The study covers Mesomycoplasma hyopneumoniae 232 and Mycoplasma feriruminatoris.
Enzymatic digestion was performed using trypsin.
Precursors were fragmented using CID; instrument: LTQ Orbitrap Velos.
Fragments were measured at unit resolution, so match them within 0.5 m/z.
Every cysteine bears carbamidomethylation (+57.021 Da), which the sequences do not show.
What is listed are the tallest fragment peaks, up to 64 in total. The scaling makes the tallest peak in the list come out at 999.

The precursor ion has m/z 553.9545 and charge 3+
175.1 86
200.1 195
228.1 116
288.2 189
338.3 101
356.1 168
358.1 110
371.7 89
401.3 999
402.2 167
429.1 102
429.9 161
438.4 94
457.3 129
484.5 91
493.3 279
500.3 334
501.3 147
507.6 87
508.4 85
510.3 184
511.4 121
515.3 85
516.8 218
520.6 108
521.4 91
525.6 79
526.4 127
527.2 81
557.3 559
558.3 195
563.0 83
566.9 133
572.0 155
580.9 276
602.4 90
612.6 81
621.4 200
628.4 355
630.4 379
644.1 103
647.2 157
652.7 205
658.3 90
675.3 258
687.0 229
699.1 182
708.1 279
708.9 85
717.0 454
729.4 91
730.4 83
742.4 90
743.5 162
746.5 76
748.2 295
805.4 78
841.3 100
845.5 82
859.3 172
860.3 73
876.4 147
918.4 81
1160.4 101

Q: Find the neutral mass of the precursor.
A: Neutral mass = 3 × (m/z − 1.00728) = 1658.842 Da.

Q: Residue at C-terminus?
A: Arginine (R).

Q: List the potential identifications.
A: NLQTAM(+15.99)AGDNAGVLLR - 99%

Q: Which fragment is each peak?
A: 175.1 = y1, 288.2 = y2, 401.3 = y3, 500.3 = y4, 557.3 = y5, 628.4 = y6, 742.4 = y7, 371.7 = y7 2+, 493.3 = y10 2+, 566.9 = y11 2+, 602.4 = y12 2+, 652.7 = y13 2+, 717.0 = y14 2+, 228.1 = b2, 356.1 = b3, 675.3 = b6, 746.5 = b7, 918.4 = b9, 516.8 = b10 2+, 1160.4 = b12, 580.9 = b12 2+, 630.4 = b13 2+, 687.0 = b14 2+, 743.5 = b15 2+, 510.3 = b5-H2O, 658.3 = b6-NH3, 621.4 = b13-H2O 2+, 200.1 = a2, 501.3 = y4 isotope, 558.3 = y5 isotope

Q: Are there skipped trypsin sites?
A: Count: 0.